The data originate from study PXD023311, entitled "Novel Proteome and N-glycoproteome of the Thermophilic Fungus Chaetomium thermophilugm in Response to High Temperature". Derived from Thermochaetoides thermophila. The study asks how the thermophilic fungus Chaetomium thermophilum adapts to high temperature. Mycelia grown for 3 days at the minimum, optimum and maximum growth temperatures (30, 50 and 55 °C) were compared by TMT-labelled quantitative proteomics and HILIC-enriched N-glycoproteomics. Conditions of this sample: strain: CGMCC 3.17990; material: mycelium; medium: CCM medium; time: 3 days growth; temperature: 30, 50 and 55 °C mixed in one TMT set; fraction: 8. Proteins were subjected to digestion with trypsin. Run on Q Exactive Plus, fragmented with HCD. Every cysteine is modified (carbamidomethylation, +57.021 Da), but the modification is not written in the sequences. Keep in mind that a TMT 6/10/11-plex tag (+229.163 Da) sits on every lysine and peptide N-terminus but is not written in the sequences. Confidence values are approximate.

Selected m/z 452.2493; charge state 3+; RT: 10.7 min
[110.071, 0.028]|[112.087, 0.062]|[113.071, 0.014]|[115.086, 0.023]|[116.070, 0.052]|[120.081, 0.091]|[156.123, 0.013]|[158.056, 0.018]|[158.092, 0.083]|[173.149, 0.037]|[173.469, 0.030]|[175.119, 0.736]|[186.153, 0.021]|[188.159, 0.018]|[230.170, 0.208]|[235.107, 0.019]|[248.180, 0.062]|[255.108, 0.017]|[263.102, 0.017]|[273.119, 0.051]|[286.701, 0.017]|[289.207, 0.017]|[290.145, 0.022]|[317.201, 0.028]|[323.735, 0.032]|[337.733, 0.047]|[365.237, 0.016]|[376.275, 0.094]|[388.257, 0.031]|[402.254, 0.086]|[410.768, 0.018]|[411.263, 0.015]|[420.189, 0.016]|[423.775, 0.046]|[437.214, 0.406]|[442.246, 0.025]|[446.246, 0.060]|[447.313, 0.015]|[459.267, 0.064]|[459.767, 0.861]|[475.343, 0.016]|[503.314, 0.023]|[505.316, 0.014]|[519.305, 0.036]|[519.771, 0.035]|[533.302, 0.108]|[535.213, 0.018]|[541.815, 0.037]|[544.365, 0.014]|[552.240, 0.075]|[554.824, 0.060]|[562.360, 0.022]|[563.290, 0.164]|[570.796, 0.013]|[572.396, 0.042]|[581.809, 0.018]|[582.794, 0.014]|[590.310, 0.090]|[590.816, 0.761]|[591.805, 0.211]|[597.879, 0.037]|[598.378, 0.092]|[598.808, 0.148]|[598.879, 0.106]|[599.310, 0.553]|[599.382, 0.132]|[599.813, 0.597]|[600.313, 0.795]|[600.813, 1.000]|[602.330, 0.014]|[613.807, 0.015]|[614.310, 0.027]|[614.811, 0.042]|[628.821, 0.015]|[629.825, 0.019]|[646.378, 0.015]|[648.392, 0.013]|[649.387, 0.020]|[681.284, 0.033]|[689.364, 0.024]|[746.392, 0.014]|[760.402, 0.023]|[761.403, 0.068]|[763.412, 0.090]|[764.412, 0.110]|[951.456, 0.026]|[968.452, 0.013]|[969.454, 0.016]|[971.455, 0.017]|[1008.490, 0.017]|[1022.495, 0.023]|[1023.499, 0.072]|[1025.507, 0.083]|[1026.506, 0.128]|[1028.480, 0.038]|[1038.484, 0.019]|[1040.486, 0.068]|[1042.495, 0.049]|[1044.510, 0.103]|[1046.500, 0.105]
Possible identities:
- SKEDFDR: near certain, 99%
Calculated monoisotopic mass: 1353.7294 Da | Share of listed intensity explained: 38% | Measured neutral mass: 1353.726 Da
Ion assignments:
ion	m/z
Imm-R-NH3	112.087
Imm-F	120.081
y1-NH3	158.092
y1	175.119
whole tag	230.170
y2-NH3	273.119
a1	289.207
y2	290.145
b1	317.201
b2++	337.733
b3++	402.254
y3-NH3	420.189
y3	437.214
p-H2O+++	446.246
b4++	459.767
y6++	519.771
b5++	533.302
y4-NH3	535.213
y4	552.240
b6-H2O++	581.809
b6++	590.816
int. KED	602.330
y5	681.284